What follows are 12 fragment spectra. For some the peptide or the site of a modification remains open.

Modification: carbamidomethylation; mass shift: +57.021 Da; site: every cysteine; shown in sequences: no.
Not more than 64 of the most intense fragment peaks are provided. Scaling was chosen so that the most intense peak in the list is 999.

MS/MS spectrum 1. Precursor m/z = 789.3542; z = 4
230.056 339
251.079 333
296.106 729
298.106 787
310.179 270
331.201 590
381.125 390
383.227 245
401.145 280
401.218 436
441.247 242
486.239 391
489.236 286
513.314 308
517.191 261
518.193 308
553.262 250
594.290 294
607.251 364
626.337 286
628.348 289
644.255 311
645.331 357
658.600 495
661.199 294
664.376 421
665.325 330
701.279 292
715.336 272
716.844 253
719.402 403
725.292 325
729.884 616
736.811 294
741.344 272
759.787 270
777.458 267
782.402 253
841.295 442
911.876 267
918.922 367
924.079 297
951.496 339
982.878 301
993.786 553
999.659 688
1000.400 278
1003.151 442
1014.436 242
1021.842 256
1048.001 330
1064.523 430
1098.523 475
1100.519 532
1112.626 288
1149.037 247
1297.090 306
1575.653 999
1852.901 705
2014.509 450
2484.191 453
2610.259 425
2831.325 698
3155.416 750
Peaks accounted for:
m/z 296.106: a2
m/z 331.201: y3
m/z 381.125: b3
m/z 664.376: y6
m/z 777.458: y7
m/z 841.295: b6-NH3
m/z 1112.626: y10
m/z 1149.037: y20(2+)
m/z 1297.090: y22-H2O(2+)
m/z 1852.901: y16
m/z 2831.325: y24
Top candidate: CYGYQWVSEEHEEAHHTAYLVFSPSK
Estimated probability: 90%
Runners-up: -
Formula: C143H196N36O44S; Calculated mass: 3153.3927 Da

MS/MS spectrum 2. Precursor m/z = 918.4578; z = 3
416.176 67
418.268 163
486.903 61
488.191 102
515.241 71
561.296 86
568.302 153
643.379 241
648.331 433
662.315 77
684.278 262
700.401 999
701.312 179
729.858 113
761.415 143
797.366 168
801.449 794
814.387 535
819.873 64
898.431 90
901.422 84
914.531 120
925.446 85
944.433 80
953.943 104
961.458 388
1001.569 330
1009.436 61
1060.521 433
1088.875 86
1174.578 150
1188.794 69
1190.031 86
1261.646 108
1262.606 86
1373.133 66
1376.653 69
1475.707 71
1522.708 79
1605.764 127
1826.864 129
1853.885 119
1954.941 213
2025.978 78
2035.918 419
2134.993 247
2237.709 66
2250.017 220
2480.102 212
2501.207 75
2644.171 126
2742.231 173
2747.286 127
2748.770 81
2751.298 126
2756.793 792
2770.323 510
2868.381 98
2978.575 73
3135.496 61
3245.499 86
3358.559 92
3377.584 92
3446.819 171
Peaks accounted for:
m/z 416.176: internal-NSVD
m/z 418.268: y4
m/z 488.191: b5
m/z 643.379: y6
m/z 684.278: b7-NH3
m/z 700.401: y7
m/z 701.312: b7
m/z 797.366: b8-NH3
m/z 801.449: y8
m/z 814.387: b8
m/z 914.531: y9
m/z 944.433: b9-NH3
m/z 961.458: b9
m/z 1001.569: y10
m/z 1060.521: b10
m/z 1174.578: b11
m/z 1475.707: b14
m/z 2035.918: b19-NH3
m/z 2501.207: b24-H2O
Top candidate: QGAACNVLFVNSVDM(+15.99)ESLTGPQAISK as its M+1 isotope
Estimated probability: 90%
Runners-up: -
Formula: C116H190N32O41S2; Calculated mass: 2751.3208 Da

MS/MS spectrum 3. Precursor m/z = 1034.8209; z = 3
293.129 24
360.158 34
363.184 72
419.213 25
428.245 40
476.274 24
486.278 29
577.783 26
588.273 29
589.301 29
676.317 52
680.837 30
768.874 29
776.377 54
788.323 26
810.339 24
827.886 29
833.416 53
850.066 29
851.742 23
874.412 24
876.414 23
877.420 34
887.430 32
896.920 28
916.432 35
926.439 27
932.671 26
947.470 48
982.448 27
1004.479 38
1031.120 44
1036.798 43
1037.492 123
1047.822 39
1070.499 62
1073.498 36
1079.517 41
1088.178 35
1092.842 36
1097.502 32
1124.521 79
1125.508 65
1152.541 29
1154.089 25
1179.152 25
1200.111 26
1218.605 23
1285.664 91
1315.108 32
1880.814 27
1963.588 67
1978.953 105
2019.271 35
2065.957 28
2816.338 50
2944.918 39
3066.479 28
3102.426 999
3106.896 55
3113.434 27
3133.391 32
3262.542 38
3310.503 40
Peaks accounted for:
m/z 363.184: y3
m/z 428.245: b4
m/z 476.274: y4
m/z 589.301: internal-PAGLYS
m/z 676.317: y12(2+)
m/z 776.377: y7
m/z 827.886: y15(2+)
m/z 833.416: b7
m/z 947.470: b8
m/z 1037.492: y9
m/z 1124.521: y10
m/z 1285.664: b12
m/z 1978.953: b18
m/z 2065.957: b19
Top candidate: VITNQYNNPAGLYSSENISNFNN(+0.98)ALESK
Estimated probability: 45%
Runners-up: VITNQYNNPAGLYSSENISNFN(+0.98)NALESK - 45%
The site of the modification is ambiguous.

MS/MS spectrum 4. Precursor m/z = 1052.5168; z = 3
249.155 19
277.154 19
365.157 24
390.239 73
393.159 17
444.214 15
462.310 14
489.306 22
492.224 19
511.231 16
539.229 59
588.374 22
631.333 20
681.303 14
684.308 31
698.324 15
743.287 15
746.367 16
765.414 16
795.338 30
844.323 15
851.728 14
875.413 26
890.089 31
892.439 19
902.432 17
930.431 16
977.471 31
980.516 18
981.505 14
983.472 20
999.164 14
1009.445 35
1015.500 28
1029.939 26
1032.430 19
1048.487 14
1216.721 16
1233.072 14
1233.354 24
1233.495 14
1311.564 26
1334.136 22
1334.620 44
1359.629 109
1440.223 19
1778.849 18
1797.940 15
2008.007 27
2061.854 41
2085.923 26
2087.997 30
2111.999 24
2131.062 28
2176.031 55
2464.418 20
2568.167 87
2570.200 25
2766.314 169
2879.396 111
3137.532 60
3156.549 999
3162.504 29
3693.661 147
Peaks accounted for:
m/z 249.155: a2
m/z 277.154: b2
m/z 390.239: b3
m/z 444.214: y4-NH3
m/z 489.306: b4
m/z 588.374: b5
m/z 631.333: y6
m/z 746.367: y7
m/z 875.413: y8
m/z 980.516: b9
m/z 1334.136: y25(2+)
m/z 1359.629: y13
m/z 1440.223: y27(2+)
m/z 2176.031: y20
m/z 2568.167: y24
m/z 2766.314: y26
m/z 2879.396: y27
Top candidate: YLIVVTD(-18.01)GHPLEGYKEPCGGLEDAVNEAK
Estimated probability: 20%
Runners-up: YLIVVT(-18.01)DGHPLEGYKEPCGGLEDAVNEAK - 10%
The site of the modification is ambiguous.

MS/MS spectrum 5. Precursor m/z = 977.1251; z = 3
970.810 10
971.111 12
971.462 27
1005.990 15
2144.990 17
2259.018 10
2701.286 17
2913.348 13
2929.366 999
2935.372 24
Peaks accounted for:
m/z 971.111: prec-H2O(3+)
m/z 971.462: prec-NH3(3+)
m/z 1005.990: y16-H2O(2+)
m/z 2259.018: y18
m/z 2701.286: y22
m/z 2929.366: prec
Top candidate: IDSLLEN(+0.98)DRQQTHMLDVMQDHFSR
Estimated probability: 15%
Runners-up: IDSLLENDRQQTHMLDVMQ(+0.98)DHFSR - 5%; IDSLLENDRQ(+0.98)QTHMLDVMQDHFSR - 5%; IDSLLENDRQQ(+0.98)THMLDVMQDHFSR - 5%
The site of the modification is ambiguous.

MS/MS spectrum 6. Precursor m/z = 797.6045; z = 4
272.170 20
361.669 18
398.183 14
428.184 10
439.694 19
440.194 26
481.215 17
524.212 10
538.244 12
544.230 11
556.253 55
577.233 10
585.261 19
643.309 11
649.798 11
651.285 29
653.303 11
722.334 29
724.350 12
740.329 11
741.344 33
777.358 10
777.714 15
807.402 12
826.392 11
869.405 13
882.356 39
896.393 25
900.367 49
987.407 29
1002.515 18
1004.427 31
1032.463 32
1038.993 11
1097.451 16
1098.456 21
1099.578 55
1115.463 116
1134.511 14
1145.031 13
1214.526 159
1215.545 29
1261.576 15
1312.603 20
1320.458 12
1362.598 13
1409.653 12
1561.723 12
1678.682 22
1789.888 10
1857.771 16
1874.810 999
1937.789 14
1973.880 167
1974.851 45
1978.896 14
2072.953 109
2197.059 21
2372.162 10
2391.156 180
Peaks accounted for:
m/z 361.669: b7-H2O(2+)
m/z 398.183: b3
m/z 481.215: b4-H2O
m/z 538.244: b5-H2O
m/z 556.253: b5
m/z 577.233: y5-NH3
m/z 651.285: y6
m/z 653.303: b6
m/z 722.334: b7-H2O
m/z 740.329: b7
m/z 882.356: b8-H2O
m/z 900.367: b8
m/z 987.407: b9
m/z 1097.451: b10-H2O
m/z 1115.463: b10
m/z 1214.526: b11
m/z 1215.545: y21-H2O(2+)
m/z 1678.682: y14
m/z 1857.771: y16-NH3
m/z 1874.810: y16
m/z 1973.880: y17
m/z 2072.953: y18
Top candidate: HPYTGPSCSQVVPVCRPNPCQN(+0.98)GATCSR
Estimated probability: 70%
Runners-up: HPYTGPSCSQVVPVCRPN(+0.98)PCQNGATCSR - 10%
The site of the modification is ambiguous.

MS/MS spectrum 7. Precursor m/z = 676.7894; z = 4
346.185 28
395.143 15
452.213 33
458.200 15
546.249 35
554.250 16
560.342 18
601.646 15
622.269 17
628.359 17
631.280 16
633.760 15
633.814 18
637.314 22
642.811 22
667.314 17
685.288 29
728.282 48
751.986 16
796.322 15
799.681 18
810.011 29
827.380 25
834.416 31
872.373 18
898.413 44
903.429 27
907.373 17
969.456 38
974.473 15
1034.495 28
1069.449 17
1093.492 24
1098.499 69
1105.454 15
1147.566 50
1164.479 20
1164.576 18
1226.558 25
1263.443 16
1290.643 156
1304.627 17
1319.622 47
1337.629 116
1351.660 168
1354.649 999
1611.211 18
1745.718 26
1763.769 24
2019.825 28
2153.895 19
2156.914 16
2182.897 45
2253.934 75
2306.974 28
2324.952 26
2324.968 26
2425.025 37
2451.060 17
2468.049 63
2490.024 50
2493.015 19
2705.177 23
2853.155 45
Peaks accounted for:
m/z 728.282: y6
m/z 2490.024: y22
Top candidate: TLTSGGHAEHEGKPYCNHP(+15.99)CYAAM
Estimated probability: 15%
Runners-up: TLTSGGHAEHEGKPYCNHPCYAAM(+15.99) - 15%
The site of the modification is ambiguous.

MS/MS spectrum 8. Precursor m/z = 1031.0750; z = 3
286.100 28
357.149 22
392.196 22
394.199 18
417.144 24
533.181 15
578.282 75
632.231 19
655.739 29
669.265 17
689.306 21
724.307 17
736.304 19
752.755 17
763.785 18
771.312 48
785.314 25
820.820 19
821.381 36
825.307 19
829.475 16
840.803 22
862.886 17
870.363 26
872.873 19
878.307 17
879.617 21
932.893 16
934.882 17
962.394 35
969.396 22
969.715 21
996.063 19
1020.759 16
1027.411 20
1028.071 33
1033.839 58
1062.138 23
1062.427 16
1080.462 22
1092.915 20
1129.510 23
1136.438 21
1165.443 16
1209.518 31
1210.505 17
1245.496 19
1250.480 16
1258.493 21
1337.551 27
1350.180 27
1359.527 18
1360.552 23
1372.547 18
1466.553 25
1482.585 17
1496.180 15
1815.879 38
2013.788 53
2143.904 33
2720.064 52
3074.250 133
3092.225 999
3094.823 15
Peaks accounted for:
m/z 357.149: b3-H2O
m/z 392.196: y3
m/z 578.282: y4
m/z 821.381: y6
m/z 870.363: y15(2+)
m/z 934.882: y16(2+)
m/z 1062.427: y9-H2O
m/z 1080.462: y9
m/z 1337.551: y11
m/z 2143.904: y18
Top candidate: STWDNDNDKFEGNCAEQDGSGWWMNK
Estimated probability: 90%
Runners-up: -
Formula: C130H179N37O48S2; Calculated mass: 3090.2145 Da

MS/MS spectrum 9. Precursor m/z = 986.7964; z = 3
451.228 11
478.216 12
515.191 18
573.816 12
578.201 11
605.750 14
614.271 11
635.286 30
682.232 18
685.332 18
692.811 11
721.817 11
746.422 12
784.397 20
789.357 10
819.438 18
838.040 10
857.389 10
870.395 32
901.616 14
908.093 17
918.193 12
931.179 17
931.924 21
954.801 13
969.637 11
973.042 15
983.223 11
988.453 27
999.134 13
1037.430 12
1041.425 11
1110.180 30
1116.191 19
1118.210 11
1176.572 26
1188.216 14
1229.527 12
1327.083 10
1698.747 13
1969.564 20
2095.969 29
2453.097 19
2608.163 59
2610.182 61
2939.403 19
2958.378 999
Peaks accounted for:
m/z 451.228: b4
m/z 635.286: y11(2+)
m/z 685.332: b6
m/z 784.397: b7
m/z 1698.747: y16
m/z 2958.378: prec
Top candidate: HAELSFVFLTDGVTGN(+0.98)DSLHESAHSMR
Estimated probability: 55%
Runners-up: -

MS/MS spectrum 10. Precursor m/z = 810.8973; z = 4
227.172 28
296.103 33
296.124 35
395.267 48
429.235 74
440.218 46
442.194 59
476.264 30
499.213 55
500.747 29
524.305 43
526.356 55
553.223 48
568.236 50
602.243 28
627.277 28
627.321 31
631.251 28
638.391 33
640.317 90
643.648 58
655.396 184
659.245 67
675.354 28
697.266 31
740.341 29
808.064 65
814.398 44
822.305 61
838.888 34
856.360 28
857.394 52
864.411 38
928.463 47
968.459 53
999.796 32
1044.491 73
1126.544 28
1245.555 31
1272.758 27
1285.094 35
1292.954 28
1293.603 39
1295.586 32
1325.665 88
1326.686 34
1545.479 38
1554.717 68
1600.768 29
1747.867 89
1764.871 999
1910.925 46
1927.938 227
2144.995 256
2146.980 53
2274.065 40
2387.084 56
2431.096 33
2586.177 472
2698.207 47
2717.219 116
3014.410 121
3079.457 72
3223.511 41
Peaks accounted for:
m/z 227.172: b2
m/z 429.235: internal-LSVE
m/z 440.218: internal-PLNN(+0.98)
m/z 442.194: internal-PTDQ
m/z 499.213: internal-PTDQG
m/z 526.356: b5
m/z 640.317: y5
m/z 655.396: b6
m/z 659.245: internal-PTDQGC
m/z 928.463: y7
m/z 1044.491: y16(2+)
m/z 1285.094: y21-NH3(2+)
m/z 1293.603: y21(2+)
m/z 1325.665: y10
m/z 1554.717: y12
m/z 1747.867: y14-NH3
m/z 1764.871: y14
m/z 1910.925: y15-NH3
m/z 1927.938: y15
m/z 2144.995: y17
m/z 2586.177: y21
m/z 2698.207: y22-NH3
m/z 3014.410: y25
Top candidate: ILLSVEPTDQGCYPLNN(+0.98)HLFCKPCHVK
Estimated probability: 45%
Runners-up: ILLSVEPTDQGCYPLN(+0.98)NHLFCKPCHVK - 45%
The site of the modification is ambiguous.

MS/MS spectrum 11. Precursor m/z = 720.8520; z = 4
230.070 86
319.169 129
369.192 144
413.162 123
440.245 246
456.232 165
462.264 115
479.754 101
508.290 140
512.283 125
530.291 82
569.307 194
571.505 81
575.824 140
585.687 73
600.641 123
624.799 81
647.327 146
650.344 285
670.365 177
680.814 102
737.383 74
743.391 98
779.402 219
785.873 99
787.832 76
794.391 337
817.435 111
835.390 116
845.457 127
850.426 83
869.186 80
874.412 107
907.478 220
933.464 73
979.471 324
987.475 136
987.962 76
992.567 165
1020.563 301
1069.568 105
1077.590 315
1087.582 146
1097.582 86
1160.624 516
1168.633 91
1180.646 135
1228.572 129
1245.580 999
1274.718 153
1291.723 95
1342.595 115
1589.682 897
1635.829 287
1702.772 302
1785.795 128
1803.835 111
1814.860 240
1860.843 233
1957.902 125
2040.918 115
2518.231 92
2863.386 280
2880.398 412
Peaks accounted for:
m/z 319.169: y3
m/z 369.192: b6(2+)
m/z 456.232: y4
m/z 530.291: b10-H2O(2+)
m/z 569.307: y5
m/z 670.365: y6
m/z 680.814: y12(2+)
m/z 737.383: b6
m/z 794.391: b7
m/z 817.435: y7
m/z 907.478: b8
m/z 987.475: y18(2+)
m/z 992.567: a9
m/z 1020.563: b9
m/z 1077.590: b10
m/z 1160.624: b11-H2O
m/z 1228.572: y11-NH3
m/z 1245.580: y11
m/z 1291.723: b12
m/z 1342.595: y12-H2O
m/z 1589.682: y14
m/z 1635.829: b15
m/z 1702.772: y15
m/z 1785.795: y16-H2O
m/z 1803.835: y16
m/z 1860.843: y17
m/z 2880.398: prec
Top candidate: FLTHTHGLLGTLNN(+0.98)DPTDDFTLHSGR
Estimated probability: 55%
Runners-up: FLTHTHGLLGTLN(+0.98)NDPTDDFTLHSGR - 40%
The site of the modification is ambiguous.

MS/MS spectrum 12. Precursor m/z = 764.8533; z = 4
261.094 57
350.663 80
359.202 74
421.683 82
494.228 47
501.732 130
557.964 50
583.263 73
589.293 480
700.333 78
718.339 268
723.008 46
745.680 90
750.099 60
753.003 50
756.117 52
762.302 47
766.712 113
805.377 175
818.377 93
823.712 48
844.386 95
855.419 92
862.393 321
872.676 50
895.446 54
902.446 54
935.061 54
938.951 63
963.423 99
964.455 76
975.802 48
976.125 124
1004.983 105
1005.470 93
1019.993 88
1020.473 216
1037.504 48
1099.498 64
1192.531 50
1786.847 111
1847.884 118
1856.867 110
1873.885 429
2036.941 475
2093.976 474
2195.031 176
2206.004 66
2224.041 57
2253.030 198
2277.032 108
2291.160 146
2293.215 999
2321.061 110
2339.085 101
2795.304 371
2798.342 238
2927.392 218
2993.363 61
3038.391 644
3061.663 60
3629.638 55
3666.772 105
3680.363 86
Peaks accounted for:
m/z 261.094: b2
m/z 350.663: y6-H2O(2+)
m/z 359.202: y3
m/z 501.732: y10-H2O(2+)
m/z 583.263: y11-H2O(2+)
m/z 589.293: y5
m/z 700.333: y6-H2O
m/z 718.339: y6
m/z 805.377: y7
m/z 844.386: y8-H2O
m/z 862.393: y8
m/z 963.423: y9
m/z 975.802: y28(3+)
m/z 1020.473: y10
m/z 1786.847: b17
m/z 1856.867: b18-NH3
m/z 1873.885: b18
m/z 2036.941: b19
m/z 2093.976: b20
m/z 2195.031: b21
m/z 2321.061: b23-H2O
m/z 2339.085: b23
Top candidate: MELERPGGN(+0.98)EITRGGSTSYGTGSETESPR
Estimated probability: 35%
Runners-up: MELERPGGNEITR(+0.98)GGSTSYGTGSETESPR - 25%; MELER(+0.98)PGGNEITRGGSTSYGTGSETESPR - 10%
The site of the modification is ambiguous.

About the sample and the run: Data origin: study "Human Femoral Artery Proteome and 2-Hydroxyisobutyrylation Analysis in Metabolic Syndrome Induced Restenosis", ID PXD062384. The sample material stems from Homo sapiens. The study examines how metabolic syndrome relates to restenosis after stenting in peripheral arterial disease, profiling the proteome and lysine 2-hydroxyisobutyrylation (Khib) in human femoral artery tissue. Whole-proteome and Khib-modified peptide analyses were performed on restenotic vessels from patients with and without metabolic syndrome. For digestion, trypsin was used. Instrument of acquisition: timsTOF Pro. These are deconvoluted peaks, so an ion of higher charge, the precursor included, can appear at its 1+ m/z.